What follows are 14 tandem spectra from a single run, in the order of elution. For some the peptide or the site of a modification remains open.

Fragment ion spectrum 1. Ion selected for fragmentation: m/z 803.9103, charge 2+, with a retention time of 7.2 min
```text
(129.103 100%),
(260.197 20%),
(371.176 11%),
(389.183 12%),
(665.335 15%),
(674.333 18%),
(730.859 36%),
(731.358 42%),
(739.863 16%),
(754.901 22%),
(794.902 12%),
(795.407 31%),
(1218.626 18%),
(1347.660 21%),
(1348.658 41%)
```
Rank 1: unidentified
Observed mass: 1605.806 Da

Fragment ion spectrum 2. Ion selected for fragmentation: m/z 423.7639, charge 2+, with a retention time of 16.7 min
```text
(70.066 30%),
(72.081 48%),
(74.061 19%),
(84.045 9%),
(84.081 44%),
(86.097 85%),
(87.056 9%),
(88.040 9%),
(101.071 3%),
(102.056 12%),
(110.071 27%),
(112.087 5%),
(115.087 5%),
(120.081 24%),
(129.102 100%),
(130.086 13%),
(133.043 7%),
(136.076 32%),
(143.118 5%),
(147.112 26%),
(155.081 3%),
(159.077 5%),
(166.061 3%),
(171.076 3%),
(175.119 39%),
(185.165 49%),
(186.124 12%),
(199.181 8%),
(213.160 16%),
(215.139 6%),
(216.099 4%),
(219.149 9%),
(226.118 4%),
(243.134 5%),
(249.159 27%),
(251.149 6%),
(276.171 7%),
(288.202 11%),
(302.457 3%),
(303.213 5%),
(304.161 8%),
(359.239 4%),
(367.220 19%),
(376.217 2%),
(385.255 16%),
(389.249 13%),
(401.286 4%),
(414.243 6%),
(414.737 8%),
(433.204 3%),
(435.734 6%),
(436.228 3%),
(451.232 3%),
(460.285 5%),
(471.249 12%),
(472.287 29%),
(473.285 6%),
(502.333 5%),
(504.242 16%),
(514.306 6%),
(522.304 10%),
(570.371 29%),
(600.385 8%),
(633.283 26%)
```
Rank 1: VFKPVTR
Confidence in the match: 0.40
Also possible: ITTRVTR 0.10
Observed mass: 845.513 Da
Fragment matches (best match): 175.119: y1, 276.171: y2, 600.385: y5, 472.287: b4, 219.149: a2, 70.066: P immonium, 72.081: V immonium, 74.061: T immonium, 84.081: K-NH3 immonium, 112.087: R-NH3 immonium, 120.081: F immonium

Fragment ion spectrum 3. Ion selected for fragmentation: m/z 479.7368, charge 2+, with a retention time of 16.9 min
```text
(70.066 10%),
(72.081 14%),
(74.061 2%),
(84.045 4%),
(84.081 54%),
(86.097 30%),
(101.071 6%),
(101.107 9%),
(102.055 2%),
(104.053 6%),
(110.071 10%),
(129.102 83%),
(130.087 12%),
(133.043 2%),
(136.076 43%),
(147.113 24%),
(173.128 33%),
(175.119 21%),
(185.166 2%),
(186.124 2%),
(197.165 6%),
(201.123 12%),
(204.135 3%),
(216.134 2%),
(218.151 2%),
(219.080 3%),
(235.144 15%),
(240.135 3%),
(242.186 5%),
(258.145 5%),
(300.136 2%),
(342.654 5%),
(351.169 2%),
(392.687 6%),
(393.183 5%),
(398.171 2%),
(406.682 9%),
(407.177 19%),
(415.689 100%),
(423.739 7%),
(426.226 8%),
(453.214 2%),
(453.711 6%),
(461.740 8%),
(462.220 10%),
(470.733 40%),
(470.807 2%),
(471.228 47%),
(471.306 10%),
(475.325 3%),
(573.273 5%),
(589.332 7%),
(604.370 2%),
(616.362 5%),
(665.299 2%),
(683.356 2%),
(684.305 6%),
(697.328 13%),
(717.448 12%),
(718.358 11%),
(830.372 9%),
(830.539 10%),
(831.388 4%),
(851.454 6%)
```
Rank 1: unidentified
Observed mass: 957.459 Da

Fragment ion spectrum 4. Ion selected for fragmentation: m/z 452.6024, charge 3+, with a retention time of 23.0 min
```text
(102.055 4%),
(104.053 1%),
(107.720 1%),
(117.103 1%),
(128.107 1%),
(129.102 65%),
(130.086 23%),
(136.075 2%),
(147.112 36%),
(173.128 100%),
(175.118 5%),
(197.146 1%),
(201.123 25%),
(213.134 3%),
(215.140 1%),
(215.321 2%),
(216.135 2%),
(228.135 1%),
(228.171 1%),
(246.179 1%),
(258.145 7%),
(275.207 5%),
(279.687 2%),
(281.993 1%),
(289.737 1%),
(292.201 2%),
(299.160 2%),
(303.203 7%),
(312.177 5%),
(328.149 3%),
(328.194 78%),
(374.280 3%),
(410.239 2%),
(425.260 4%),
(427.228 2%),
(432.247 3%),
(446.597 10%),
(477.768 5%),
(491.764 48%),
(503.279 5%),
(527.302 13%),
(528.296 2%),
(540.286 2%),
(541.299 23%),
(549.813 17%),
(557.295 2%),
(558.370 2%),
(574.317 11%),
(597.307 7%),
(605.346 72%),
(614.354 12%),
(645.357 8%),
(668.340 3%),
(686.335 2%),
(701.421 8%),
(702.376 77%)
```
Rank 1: no reliable match
Observed mass: 1354.785 Da

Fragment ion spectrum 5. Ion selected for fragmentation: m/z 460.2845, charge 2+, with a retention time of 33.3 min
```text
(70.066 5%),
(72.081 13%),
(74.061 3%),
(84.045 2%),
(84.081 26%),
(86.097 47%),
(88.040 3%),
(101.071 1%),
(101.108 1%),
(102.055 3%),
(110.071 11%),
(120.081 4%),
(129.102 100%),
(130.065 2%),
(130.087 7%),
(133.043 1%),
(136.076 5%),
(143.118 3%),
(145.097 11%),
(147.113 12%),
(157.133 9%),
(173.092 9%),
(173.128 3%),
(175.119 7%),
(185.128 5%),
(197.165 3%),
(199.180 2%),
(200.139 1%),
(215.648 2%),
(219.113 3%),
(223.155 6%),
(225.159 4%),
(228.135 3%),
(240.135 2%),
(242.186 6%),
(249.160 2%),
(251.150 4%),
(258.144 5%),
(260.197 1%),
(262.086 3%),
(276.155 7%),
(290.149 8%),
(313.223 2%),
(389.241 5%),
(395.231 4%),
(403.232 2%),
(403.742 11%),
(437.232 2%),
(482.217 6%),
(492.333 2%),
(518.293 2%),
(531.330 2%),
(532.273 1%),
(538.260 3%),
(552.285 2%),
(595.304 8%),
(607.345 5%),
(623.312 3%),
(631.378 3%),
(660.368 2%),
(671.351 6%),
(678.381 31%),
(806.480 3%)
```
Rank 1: LKAFALEK
Confidence in the match: 0.85
Chemical formula: C44H74N10O11
Calculated mass: 918.5539 Da
Backbone bonds with an ion: 6 of 7
Observed mass: 918.554 Da
Order not shown by the fragments: F4-A5
Fragment matches: 147.113: y1, 276.155: y2, 389.241: y3, 607.345: y5, 678.381: y6, 806.480: y7, 403.742: y7 2+, 242.186: b2, 313.223: b3, 531.330: b5, 129.102: y1-H2O, 130.087: y1-NH3, 258.144: y2-H2O, 660.368: y6-H2O, 395.231: y7-NH3 2+, 225.159: b2-NH3, 290.149: AFA internal, 403.232: AFAL internal, 84.045: E-H2O immonium, 84.081: K-NH3 immonium, 86.097: L/I immonium, 101.108: K immonium, 102.055: E immonium, 120.081: F immonium

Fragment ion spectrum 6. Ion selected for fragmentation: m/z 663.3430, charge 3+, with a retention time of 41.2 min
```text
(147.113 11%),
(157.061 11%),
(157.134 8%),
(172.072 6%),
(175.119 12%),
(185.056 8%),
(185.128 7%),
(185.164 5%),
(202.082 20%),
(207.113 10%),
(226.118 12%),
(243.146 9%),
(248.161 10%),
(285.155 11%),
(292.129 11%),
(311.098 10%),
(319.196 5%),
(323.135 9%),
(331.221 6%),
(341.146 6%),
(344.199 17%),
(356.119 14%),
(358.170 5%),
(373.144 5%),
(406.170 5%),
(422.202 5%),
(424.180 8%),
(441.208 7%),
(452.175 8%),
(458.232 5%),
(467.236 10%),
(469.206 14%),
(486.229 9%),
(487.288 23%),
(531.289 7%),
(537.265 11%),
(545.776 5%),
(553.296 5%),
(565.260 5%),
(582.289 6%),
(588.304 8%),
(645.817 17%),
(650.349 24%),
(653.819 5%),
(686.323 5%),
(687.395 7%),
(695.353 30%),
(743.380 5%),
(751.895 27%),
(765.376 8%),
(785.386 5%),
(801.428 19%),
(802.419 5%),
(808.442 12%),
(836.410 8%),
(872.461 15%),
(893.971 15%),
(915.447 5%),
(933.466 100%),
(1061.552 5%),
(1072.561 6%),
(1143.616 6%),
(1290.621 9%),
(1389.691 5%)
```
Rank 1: none found
Observed mass: 1987.007 Da

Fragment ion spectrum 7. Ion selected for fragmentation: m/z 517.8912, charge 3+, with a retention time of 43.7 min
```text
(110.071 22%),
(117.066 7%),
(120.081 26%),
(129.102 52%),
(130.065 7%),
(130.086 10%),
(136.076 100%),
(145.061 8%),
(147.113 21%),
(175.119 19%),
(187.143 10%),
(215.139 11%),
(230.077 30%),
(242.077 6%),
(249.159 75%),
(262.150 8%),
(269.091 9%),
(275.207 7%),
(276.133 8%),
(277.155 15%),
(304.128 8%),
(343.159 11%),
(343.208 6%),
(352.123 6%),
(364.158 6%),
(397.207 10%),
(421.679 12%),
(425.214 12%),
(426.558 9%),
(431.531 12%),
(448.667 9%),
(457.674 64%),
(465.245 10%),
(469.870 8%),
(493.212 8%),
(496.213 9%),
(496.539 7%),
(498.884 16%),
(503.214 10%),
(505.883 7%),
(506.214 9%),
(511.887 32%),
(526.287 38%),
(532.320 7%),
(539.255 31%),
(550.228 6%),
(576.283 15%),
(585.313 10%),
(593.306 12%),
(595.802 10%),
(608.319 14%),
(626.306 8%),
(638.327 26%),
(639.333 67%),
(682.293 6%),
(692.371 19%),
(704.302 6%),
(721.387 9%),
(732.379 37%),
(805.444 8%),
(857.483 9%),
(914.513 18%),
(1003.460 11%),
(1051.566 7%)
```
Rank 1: none found
Observed mass: 1550.652 Da

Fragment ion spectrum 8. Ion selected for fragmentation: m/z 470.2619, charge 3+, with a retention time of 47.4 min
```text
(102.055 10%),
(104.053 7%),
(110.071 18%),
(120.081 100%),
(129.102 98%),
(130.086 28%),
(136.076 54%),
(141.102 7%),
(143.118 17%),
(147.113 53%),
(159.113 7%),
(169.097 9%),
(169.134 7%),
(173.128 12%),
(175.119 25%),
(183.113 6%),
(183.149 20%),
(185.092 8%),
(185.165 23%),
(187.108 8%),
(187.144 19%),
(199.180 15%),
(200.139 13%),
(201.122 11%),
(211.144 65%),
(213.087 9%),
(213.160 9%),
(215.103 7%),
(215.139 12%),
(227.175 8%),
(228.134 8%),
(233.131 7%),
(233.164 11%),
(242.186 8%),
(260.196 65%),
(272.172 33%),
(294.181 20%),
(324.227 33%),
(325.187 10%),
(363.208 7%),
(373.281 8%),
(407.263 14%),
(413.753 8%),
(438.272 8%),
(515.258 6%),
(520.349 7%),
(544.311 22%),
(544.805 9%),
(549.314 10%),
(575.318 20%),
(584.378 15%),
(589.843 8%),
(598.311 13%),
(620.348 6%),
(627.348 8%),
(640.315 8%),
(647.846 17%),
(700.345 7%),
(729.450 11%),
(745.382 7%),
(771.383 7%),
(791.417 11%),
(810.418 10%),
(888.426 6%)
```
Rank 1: LVREEC[Carbamidomethyl]TILFK via the M+1 peak
Confidence in the match: 0.90
Chemical formula: C63H106N16O18S
Calculated mass: 1406.7592 Da
Backbone bonds with an ion: 7 of 10
Observed mass: 1407.764 Da (M+1 peak)
Order not shown by the fragments: R3-E5, C6-T7
Fragment matches: 147.113: y1, 294.181: y2, 407.263: y3, 520.349: y4, 598.311: y9 2+, 647.846: y10 2+, 213.160: b2, 627.348: b5, 888.426: b7, 129.102: y1-H2O, 130.086: y1-NH3, 185.165: a2, 102.055: E immonium, 120.081: F immonium

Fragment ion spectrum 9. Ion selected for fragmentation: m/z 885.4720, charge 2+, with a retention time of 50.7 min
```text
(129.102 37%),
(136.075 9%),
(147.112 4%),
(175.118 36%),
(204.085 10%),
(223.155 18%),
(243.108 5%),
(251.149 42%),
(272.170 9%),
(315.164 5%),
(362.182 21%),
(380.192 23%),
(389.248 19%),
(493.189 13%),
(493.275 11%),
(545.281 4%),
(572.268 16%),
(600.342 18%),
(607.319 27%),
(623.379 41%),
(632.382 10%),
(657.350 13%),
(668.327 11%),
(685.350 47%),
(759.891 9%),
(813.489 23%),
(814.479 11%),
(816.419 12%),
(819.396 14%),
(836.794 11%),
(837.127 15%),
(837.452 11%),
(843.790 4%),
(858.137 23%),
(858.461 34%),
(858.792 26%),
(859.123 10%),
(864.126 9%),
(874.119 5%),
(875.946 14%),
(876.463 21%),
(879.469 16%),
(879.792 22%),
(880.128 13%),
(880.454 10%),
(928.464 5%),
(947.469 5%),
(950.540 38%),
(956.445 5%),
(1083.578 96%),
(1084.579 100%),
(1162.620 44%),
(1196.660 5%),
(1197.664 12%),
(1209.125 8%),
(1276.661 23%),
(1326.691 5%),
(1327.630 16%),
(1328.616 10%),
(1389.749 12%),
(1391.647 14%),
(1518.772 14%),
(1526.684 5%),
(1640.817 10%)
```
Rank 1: no peptide assigned
Observed mass: 1768.929 Da
Several fragments fit a peptide of similar m/z: HLEINPDHPVIDTLR, 2+, precursor 884.97. Ions: 175.118: y1, 251.149: b2, 380.192: b3, 389.248: y3, 493.275: b4, 607.319: b5, 819.396: b7, 950.540: y8, 1162.620: y10, 1276.661: y11, 1389.749: y12

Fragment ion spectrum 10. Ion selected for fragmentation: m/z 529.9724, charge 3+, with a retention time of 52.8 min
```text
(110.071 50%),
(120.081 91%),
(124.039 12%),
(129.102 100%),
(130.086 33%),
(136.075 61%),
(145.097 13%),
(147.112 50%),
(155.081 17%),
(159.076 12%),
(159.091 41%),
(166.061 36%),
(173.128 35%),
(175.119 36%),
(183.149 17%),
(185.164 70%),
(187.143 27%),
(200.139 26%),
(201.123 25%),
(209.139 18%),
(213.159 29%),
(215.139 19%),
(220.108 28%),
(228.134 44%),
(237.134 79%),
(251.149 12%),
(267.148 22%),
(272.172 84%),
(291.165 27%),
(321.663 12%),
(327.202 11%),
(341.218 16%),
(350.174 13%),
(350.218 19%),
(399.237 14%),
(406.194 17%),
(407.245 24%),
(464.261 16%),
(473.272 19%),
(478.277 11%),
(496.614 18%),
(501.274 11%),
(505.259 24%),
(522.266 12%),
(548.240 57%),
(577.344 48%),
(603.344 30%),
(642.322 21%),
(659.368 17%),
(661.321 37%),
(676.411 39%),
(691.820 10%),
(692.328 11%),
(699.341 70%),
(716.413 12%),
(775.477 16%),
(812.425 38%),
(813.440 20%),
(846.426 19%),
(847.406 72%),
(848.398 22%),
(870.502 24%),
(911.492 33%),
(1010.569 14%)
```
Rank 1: no confident match
Observed mass: 1586.895 Da

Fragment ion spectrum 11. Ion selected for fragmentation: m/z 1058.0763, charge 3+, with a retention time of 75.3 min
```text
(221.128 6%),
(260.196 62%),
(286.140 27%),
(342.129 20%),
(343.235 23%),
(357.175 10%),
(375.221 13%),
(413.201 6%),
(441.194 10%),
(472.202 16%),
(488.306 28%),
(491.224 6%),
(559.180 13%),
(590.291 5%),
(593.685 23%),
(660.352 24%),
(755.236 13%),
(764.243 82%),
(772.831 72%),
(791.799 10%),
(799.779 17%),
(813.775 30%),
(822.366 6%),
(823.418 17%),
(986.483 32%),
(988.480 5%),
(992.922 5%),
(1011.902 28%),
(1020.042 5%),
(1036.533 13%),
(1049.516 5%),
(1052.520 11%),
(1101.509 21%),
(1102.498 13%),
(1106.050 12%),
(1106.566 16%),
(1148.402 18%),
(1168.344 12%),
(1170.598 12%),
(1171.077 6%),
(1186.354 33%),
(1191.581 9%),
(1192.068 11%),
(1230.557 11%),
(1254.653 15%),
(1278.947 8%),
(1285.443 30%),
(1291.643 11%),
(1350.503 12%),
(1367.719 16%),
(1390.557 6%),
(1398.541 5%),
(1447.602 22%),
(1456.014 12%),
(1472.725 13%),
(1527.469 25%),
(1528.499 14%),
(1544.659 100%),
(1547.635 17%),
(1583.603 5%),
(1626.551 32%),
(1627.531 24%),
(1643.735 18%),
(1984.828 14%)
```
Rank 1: unidentified
Observed mass: 3171.207 Da

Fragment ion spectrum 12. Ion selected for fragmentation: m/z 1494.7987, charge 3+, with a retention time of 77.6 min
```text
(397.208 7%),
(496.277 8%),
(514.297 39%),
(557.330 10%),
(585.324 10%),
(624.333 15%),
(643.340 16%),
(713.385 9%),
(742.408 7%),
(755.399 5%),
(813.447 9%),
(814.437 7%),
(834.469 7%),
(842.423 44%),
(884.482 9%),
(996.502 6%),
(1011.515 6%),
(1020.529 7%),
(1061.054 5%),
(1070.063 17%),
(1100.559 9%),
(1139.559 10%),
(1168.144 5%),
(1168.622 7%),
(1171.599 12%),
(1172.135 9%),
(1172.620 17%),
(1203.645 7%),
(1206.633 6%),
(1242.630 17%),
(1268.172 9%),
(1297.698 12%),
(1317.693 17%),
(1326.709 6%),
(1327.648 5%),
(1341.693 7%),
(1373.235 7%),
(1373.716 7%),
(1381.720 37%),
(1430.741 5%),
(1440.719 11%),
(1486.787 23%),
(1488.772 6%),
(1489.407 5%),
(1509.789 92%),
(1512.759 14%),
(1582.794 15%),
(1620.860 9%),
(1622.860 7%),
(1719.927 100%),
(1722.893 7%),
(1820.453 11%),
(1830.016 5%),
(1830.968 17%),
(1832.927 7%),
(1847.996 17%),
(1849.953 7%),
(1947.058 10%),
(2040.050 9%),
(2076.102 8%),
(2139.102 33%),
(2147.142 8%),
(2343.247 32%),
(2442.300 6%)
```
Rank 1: unknown
Observed mass: 4481.374 Da

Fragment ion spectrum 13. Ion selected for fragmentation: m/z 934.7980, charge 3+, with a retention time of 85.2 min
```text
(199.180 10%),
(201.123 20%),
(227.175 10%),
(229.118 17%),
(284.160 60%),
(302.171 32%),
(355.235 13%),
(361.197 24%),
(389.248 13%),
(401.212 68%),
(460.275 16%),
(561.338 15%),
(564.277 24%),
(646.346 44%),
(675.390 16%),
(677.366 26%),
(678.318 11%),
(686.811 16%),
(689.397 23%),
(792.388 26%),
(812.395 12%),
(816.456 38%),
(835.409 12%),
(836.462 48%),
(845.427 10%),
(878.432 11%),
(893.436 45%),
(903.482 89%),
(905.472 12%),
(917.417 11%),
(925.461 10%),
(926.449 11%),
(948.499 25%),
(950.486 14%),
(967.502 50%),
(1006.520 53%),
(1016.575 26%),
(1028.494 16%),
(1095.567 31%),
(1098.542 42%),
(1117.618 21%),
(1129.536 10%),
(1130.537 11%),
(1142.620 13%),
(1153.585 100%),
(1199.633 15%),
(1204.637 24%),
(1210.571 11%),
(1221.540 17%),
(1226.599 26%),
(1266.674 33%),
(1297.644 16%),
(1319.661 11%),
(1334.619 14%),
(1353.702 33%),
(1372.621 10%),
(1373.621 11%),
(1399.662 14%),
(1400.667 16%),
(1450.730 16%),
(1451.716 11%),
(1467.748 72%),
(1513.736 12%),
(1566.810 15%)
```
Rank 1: no confident match
Observed mass: 2801.372 Da
Several fragments fit a peptide of similar m/z: VEQDAEDKITQDMAQMMFQTATLR, 3+, precursor 934.10. Ions: 229.118: b2, 389.248: y3, 561.338: y5, 689.397: y6, 836.462: y7, 967.502: y8, 1028.494: b9, 1098.542: y9, 1129.536: b10, 1226.599: y10, 1297.644: y11, 1372.621: b12

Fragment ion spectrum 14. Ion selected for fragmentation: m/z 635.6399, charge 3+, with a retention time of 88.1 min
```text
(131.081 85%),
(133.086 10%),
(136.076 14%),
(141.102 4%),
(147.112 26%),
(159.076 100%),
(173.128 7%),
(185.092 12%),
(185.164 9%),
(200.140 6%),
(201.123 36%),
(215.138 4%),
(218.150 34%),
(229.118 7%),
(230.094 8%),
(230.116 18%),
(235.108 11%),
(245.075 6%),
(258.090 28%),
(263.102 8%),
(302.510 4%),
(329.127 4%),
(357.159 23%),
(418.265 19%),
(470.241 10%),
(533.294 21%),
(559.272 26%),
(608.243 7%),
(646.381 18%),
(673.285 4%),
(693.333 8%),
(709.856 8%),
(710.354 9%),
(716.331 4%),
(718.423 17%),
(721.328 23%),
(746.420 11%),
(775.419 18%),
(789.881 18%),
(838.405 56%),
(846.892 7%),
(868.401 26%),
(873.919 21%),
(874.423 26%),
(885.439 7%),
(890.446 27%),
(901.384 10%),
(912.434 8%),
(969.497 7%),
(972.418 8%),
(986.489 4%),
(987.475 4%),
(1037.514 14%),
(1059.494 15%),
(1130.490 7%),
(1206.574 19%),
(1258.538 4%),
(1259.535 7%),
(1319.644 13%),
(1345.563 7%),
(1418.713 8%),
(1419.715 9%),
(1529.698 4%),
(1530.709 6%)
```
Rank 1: none found
Observed mass: 1903.898 Da

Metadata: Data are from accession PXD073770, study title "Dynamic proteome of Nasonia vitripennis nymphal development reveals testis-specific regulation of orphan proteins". Source species: Nasonia vitripennis. enzyme=trypsin. The mass spectrometer was Q Exactive HF.